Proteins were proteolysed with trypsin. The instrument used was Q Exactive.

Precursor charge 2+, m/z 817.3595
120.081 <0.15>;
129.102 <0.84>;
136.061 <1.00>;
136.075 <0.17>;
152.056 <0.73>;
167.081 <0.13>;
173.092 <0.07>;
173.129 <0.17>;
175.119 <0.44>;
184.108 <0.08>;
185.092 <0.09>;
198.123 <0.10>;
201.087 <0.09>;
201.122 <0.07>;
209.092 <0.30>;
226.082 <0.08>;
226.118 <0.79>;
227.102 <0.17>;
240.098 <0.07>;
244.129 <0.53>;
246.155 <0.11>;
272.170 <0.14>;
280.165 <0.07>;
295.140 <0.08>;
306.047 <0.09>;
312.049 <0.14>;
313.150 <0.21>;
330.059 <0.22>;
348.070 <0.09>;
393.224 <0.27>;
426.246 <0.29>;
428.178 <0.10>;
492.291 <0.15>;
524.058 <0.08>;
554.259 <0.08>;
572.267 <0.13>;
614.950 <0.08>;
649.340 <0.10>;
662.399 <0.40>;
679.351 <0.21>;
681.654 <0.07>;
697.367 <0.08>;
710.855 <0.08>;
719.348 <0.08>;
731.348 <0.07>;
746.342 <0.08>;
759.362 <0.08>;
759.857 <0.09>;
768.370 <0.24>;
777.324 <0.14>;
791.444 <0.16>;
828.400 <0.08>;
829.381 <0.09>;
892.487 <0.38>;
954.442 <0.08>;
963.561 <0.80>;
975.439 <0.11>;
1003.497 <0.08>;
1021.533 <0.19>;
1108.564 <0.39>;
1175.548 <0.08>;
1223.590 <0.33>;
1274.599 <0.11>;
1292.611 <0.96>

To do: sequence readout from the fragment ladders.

The precursor appears at m/z 817.3595 with charge 2+; its neutral mass is 1632.704 Da.

The y-ion series, read from the C-terminus, with a start of 19.018 (water plus a proton):
y1 175.119: +156.101 = R
y2 246.155: +71.036 = A
y3 393.224: +147.069 = F
y4 492.291: +99.067 = V
y6 662.399: +170.108 = a gap that could be A + V, or G + L/I
y7 791.444: +129.045 = E
y8 892.487: +101.043 = T
y9 1021.533: +129.046 = E
y10 1108.564: +87.031 = S
y11 1223.590: +115.026 = D
Remainder from the last y ion to MH+: 410.12 = a gap, not read here

So far the sequence reads {410.12}DSETE{170.108}VFAR, with masses in place of the unread parts.

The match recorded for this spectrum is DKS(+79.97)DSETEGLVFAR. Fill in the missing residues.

DKS(+79.97) weighs 410.120, for the gap of 410.12.
GL weighs 170.106, for the gap of 170.108.
Total: 1632.703 Da calculated, 1632.704 Da from the precursor.

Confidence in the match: confident
Fragment annotation: 120.081 immonium F, 175.119 y1+, 226.118 b2-H2O+, 227.102 b2-NH3+, 244.129 b2+, 246.155 y2+, 313.150 b3-H3PO4+, 393.224 y3+, 428.178 b4-H3PO4+, 492.291 y4+, 572.267 b11-H3PO4++, 662.399 y6+, 710.855 y13-H3PO4++, 768.370 p-H3PO4++, 791.444 y7+, 892.487 y8+, 1021.533 y9+, 1108.564 y10+, 1223.590 y11+, 1292.611 y12-H3PO4+